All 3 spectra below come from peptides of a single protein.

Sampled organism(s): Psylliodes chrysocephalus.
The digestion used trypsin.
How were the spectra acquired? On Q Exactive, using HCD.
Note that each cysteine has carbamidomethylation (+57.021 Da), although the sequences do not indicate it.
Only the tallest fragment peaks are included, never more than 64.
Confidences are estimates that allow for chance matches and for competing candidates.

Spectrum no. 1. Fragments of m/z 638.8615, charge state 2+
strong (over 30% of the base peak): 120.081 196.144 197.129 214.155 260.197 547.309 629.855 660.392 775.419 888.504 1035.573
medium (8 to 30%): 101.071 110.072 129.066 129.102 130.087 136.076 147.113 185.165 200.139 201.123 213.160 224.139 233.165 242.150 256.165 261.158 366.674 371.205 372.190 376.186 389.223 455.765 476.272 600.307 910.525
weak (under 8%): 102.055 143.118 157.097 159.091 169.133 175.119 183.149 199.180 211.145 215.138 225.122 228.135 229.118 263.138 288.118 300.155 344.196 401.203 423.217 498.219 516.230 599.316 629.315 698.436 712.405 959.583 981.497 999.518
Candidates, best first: {"QIFLDIASELK": "confident, 99%"}
Peaks accounted for: 101.071 is a1+; 102.055 is imm E; 120.081 is imm F; 129.102 is y1-H2O+; 130.087 is y1-NH3+; 147.113 is y1+; 201.123 is internal LD-CO; 214.155 is a2+; 224.139 is b2-H2O+; 225.122 is b2-NH3+; 229.118 is internal LD; 233.165 is internal IF-CO; 242.150 is b2+; 260.197 is y2+; 261.158 is internal IF; 288.118 is internal ASE; 300.155 is internal DIA; 371.205 is b3-H2O+; 372.190 is b3-NH3+; 376.186 is internal FLD; 389.223 is b3+; 401.203 is internal IASE; 476.272 is y4+; 547.309 is y5+; 599.316 is b5-H2O+; 600.307 is b5-NH3+; 629.855 is parent-H2O++; 660.392 is y6+; 712.405 is b6-H2O+; 775.419 is y7+; 888.504 is y8+; 999.518 is b9-H2O+; 1035.573 is y9+

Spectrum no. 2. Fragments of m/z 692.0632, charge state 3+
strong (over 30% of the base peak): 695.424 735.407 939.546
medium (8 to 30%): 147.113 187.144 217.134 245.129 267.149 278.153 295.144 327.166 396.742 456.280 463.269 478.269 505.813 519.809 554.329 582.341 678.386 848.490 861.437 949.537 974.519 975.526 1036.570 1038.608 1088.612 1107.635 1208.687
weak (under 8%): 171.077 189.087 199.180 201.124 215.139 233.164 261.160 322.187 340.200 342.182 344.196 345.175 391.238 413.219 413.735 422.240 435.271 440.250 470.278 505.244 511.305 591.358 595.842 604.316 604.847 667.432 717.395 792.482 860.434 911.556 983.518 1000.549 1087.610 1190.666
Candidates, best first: {"FLLHALPFVSTIGSISIMK": "confident, 99%"}
Peaks accounted for: 147.113 is y1+; 171.077 is internal ST-H2O; 187.144 is internal TI-CO; 189.087 is internal ST; 201.124 is internal SI; 215.139 is internal TI; 217.134 is internal PF-CO; 233.164 is a2+; 245.129 is internal PF; 261.160 is b2+; 278.153 is y2+; 322.187 is internal LHA; 344.196 is internal PFV; 345.175 is internal GSIS; 391.238 is y3+; 396.742 is b7++; 435.271 is internal LLHA; 470.278 is b8++; 478.269 is y4+; 511.305 is b4+; 519.809 is b9++; 582.341 is b5+; 591.358 is y5+; 604.847 is b11-H2O++; 667.432 is a6+; 678.386 is y6+; 695.424 is b6+; 717.395 is y7-H2O+; 735.407 is y7+; 792.482 is b7+; 848.490 is y8+; 911.556 is a8+; 939.546 is b8+; 949.537 is y9+; 1036.570 is y10+; 1038.608 is b9+; 1107.635 is b10-H2O+; 1208.687 is b11-H2O+

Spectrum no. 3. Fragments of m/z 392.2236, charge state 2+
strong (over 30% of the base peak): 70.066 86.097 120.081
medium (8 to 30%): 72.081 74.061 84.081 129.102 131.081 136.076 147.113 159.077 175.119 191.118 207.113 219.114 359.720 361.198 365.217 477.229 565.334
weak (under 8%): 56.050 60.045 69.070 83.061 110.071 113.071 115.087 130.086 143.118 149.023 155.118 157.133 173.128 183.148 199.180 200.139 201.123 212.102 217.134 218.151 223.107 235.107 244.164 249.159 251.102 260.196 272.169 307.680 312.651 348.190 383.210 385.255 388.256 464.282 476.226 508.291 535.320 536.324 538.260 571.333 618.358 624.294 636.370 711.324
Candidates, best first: {"FATVFAK": "confident, 99%"}
Peaks accounted for: 72.081 is imm V; 74.061 is imm T; 84.081 is imm K-NH3; 120.081 is imm F; 129.102 is y1-H2O+; 130.086 is y1-NH3+; 147.113 is y1+; 191.118 is a2+; 200.139 is y2-H2O+; 201.123 is y2-NH3+; 218.151 is y2+; 219.114 is b2+; 348.190 is y3-NH3+; 365.217 is y3+; 464.282 is y4+; 565.334 is y5+; 618.358 is y6-H2O+; 636.370 is y6+

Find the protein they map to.
Vitellogenin domain-containing protein (PSYICH_LOCUS4632, A0A9P0G871).